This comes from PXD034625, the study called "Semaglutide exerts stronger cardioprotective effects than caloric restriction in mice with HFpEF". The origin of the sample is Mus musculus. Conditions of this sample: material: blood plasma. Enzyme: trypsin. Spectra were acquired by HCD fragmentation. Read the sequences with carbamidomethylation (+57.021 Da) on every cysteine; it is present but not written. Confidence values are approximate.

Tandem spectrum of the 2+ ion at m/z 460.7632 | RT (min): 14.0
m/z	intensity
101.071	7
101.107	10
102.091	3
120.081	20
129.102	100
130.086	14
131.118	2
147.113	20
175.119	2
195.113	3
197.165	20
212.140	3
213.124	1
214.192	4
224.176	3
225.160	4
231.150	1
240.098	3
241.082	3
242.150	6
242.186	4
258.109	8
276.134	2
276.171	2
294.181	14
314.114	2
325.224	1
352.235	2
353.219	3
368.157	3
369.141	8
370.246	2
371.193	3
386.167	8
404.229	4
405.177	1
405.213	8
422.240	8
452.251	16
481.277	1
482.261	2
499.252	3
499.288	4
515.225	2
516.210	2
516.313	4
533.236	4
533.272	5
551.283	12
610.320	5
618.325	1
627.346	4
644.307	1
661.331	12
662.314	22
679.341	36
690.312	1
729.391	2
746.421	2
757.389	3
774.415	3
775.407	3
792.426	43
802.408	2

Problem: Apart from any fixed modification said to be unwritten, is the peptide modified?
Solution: Yes, this peptide carries oxidation on M5.

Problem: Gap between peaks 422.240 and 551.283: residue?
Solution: Gap of 129.043 observed, consistent with residue mass 129.043 for glutamate (E).

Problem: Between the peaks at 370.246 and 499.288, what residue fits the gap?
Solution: Here the gap is 129.042, a match for glutamate (E) with its residue mass of 129.043.

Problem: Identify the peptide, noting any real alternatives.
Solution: KLQEM[Oxidation]KK
Certainty: very likely, 90%
Other candidates: nothing close

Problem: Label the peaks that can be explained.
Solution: y(1) (147.113); y(3) (422.240); y(4) (551.283); y(5) (679.341); y(6) (792.426); b(2) (242.186); b(3) (370.246); b(4) (499.288); b(6) (774.415); y(1)-H2O (129.102); y(1)-NH3 (130.086); y(3)-H2O (404.229); y(3)-NH3 (405.213); y(4)-H2O (533.272); y(5)-H2O (661.331); y(5)-NH3 (662.314); y(6)-NH3 (775.407); b(2)-H2O (224.176); b(2)-NH3 (225.160); b(3)-H2O (352.235); b(3)-NH3 (353.219); b(4)-H2O (481.277); b(4)-NH3 (482.261); b(6)-NH3 (757.389); a(1) (101.107); a(2) (214.192); a(6) (746.421); precursor-NH3^2 (452.251); internal QE-H2O (240.098); internal LQ (242.150); internal QE (258.109); internal M[Oxidation]K (276.134); internal LQE (371.193); internal EM[Oxidation]K (405.177); internal QEM[Oxidation]K (533.236); Imm-Q (101.071)